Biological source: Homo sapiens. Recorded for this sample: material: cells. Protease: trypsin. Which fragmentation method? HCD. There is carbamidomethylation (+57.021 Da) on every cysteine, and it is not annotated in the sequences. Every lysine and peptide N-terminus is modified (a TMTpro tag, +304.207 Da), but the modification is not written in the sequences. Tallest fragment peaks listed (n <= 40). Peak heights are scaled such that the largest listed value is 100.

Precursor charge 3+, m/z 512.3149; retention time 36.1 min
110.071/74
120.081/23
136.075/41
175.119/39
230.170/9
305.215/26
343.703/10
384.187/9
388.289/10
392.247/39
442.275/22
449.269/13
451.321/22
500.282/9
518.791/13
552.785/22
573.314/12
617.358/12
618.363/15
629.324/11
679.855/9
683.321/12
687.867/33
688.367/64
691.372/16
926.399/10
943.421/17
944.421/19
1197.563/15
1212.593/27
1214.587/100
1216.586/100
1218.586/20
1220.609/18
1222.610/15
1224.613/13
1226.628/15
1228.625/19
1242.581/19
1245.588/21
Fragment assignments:
451.321 → y1 +K
442.275 → b1 +H
573.314 → b2 +M
343.703 → b3++ +L
110.071 → immonium H
305.215 → cleaved tag
Peptide matches:
1. HMLVVEAK (fairly confident, 90%)
Modifications: only the fixed ones
Elemental formula: C57[13C]14H121N13[15N]4O17S
Share of listed intensity explained: 17%
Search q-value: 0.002
Measured neutral mass: 1533.923 Da
Order not shown by the fragments: V4-A7